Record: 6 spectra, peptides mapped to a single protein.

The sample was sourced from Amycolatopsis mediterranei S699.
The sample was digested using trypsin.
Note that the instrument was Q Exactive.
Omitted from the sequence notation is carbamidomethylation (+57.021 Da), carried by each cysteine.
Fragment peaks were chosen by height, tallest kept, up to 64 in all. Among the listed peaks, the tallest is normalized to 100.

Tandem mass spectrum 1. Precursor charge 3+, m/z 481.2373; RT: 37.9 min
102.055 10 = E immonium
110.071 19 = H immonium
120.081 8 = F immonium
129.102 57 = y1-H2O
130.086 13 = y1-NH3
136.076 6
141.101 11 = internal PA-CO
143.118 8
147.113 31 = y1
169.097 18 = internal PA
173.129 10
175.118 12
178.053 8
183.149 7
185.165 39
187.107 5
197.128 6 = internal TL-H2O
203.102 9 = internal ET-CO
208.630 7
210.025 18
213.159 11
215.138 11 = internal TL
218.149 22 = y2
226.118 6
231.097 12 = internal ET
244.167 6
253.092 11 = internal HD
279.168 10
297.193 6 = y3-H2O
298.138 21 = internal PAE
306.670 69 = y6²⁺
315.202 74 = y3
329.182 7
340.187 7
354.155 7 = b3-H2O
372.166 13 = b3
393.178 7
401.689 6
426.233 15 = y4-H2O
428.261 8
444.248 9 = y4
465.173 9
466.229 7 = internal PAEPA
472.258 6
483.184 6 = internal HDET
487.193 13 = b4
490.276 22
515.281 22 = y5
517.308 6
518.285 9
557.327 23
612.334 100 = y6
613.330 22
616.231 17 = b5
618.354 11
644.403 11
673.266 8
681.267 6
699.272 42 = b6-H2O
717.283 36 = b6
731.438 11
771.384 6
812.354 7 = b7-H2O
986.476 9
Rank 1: SFHDETLPAEPAK 0.99

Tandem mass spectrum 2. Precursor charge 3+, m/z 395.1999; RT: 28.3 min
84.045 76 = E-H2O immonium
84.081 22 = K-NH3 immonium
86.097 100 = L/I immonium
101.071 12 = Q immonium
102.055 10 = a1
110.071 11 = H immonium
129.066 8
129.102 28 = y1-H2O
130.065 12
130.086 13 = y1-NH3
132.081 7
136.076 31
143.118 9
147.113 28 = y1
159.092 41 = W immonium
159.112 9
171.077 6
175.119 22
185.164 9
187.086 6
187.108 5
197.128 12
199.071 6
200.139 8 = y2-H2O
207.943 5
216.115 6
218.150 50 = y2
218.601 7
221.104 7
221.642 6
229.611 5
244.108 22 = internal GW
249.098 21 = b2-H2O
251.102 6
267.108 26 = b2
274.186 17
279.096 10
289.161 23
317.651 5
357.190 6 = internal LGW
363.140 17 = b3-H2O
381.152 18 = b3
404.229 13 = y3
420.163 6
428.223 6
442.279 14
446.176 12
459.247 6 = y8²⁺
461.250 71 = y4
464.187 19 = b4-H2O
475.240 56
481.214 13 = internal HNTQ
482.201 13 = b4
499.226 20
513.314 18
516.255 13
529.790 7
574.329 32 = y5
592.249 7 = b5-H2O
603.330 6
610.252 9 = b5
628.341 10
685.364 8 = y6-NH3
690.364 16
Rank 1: EHNTQLGWAK 0.99

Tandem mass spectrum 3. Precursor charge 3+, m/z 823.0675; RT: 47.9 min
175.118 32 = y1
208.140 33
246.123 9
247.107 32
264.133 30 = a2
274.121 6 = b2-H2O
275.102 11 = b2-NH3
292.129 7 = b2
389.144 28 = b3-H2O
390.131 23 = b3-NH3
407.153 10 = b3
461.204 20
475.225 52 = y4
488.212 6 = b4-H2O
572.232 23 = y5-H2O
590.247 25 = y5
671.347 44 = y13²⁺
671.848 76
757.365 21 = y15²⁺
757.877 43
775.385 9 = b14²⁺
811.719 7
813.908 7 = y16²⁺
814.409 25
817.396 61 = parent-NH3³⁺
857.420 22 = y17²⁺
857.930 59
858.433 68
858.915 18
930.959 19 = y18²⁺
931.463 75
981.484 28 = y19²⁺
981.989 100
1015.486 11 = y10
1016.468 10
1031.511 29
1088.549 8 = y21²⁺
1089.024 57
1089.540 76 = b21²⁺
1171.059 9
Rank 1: QYDVTFSLGDGLRPGSIADANDR 0.99

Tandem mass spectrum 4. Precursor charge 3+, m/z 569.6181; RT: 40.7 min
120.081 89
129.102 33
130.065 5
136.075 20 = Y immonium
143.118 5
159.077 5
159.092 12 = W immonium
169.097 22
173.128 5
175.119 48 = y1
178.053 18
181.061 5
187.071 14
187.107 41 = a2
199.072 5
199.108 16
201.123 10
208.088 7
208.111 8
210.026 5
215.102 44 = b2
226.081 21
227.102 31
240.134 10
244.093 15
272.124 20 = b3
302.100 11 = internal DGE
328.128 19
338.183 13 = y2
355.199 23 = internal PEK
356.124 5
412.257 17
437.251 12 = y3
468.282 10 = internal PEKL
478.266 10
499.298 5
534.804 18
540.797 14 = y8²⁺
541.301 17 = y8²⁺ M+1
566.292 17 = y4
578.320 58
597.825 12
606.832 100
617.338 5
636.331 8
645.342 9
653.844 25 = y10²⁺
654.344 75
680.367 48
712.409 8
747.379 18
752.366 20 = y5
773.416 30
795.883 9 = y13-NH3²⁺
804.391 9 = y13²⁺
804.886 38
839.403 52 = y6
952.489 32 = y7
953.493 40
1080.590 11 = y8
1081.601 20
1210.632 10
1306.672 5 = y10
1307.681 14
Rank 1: VDGEPEKLSWEVYR 0.99

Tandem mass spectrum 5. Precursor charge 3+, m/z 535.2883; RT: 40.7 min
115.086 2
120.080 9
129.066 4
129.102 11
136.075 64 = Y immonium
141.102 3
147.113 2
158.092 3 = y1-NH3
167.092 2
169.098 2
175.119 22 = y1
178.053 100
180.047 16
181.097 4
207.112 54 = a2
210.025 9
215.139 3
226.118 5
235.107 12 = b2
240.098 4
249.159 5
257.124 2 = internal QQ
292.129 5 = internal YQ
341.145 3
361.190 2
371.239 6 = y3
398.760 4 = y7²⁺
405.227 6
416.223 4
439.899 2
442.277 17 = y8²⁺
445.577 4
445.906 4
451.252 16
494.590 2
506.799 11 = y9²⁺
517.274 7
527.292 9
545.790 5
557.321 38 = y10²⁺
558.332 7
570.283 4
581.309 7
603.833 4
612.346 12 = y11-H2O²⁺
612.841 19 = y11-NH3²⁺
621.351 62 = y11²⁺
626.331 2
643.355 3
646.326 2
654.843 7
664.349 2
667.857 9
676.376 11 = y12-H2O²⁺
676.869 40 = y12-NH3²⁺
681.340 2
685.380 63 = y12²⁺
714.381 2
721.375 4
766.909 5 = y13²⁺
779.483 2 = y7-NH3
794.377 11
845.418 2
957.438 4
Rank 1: AYQQTESGLRVPVR 0.99

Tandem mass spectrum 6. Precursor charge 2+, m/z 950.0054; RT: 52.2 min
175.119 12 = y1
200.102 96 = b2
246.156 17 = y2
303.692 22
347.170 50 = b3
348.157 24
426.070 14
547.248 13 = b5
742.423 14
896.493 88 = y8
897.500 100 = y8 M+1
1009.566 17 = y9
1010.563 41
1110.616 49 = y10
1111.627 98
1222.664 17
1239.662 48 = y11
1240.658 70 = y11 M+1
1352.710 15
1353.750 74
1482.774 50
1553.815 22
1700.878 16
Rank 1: AQFAELETLGELTHIAR 0.99

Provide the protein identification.
Phosphomethylpyrimidine synthase (thiC, A0A9R0P6K7).

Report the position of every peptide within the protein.
AYQQTESGLRVPVR (14-27), EHNTQLGWAK (71-80), VDGEPEKLSWEVYR (202-215), QYDVTFSLGDGLRPGSIADANDR (284-306), AQFAELETLGELTHIAR (307-323), SFHDETLPAEPAK (463-475).

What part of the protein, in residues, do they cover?
Residues covered: 91; residues in the protein: 536; coverage: 17%.